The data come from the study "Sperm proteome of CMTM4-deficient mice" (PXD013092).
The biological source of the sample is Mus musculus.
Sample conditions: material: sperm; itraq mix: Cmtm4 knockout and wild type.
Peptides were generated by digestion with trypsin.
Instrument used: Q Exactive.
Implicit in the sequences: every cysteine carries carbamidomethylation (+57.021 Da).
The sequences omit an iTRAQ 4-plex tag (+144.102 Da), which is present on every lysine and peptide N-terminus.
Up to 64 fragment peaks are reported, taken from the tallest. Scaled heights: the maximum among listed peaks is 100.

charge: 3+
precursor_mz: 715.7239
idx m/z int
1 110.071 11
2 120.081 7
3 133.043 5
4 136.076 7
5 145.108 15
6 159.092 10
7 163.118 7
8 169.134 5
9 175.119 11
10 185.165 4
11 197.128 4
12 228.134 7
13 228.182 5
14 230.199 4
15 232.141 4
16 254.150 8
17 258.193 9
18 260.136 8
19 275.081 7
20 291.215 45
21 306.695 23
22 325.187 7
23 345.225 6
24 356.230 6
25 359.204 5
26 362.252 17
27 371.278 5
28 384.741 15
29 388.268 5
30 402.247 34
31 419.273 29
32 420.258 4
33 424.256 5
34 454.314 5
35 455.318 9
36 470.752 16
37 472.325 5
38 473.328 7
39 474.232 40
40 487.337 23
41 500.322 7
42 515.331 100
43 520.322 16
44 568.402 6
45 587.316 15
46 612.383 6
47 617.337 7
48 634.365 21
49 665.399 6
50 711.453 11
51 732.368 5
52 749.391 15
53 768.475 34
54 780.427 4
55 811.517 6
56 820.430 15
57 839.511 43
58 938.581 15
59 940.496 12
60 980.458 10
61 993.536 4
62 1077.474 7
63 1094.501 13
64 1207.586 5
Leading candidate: SLGLPVGAVINCADNTGAK (confidence 0.99)
Modifications: only the fixed ones
Molecular formula: C86[13C]6H157N25[15N]2O29S
Calculated monoisotopic mass: 2144.1503 Da
Mass error: -0.2 ppm
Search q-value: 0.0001
Source protein: Large ribosomal subunit protein uL14 (Rpl23, P62830)
Protein positions: 17-35
Species: Mus musculus
Observed mass: 2144.150 Da
Termini: one end was not made by the enzyme
Ions assigned: Imm-C(cam) (133.04), tag ion (145.11), int(PV-CO) (169.13), int(PV) (197.13), int(IN) (228.13), b1 (232.14), int(PVG) (254.15), int(NC) (275.08), y1 (291.22), int(PVGA) (325.19), b2 (345.23), y2 (362.25), b3 (402.25), y3 (419.27), int(PVGAV) (424.26), a4 (487.34), b4 (515.33), y4 (520.32), b5 (612.38), y5-NH3 (617.34), y5 (634.37), b6 (711.45), y6-NH3 (732.37), y6 (749.39), b7 (768.48), a8 (811.52), y7 (820.43), b8 (839.51), b9 (938.58), y8 (980.46), y9-NH3 (1077.47), y9 (1094.50), y10 (1207.59)